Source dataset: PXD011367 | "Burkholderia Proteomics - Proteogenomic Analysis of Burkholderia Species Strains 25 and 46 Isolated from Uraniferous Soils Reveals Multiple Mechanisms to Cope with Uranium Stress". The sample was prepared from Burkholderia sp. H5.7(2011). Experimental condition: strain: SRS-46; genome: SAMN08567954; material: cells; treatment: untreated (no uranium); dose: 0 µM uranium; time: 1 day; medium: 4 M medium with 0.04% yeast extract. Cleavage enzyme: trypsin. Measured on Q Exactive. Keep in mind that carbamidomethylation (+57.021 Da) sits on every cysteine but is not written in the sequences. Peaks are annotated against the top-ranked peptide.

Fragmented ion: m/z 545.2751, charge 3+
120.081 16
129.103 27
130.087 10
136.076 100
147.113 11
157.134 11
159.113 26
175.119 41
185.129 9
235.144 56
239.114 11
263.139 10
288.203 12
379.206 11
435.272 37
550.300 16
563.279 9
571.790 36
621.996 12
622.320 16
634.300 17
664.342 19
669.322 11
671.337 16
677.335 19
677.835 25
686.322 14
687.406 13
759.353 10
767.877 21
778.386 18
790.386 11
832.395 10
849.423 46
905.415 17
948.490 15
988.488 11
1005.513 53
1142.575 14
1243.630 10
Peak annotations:
175.119  y1
288.203  y2
435.272  y3
550.300  y4
664.342  y5
778.386  y6
849.423  y7
948.490  y8
1005.513  y9
1142.575  y10
571.790  y10++
1243.630  y11
622.320  y11++
767.877  y13++
263.139  b2
686.322  b6
832.395  y7-NH3
988.488  y9-NH3
563.279  y10-NH3++
677.335  y12-H2O++
677.835  y12-NH3++
235.144  a2
239.114  int TH
120.081  imm. F
136.076  imm. Y
Top candidate: VYQTHGVANNDFLR [high, 99%]
Formula: C72H108N22O22
Precursor error: +1.6 ppm
Backbone bonds with an ion: 13 of 13
Precursor neutral mass: 1632.803 Da
Stretches of unproven order: none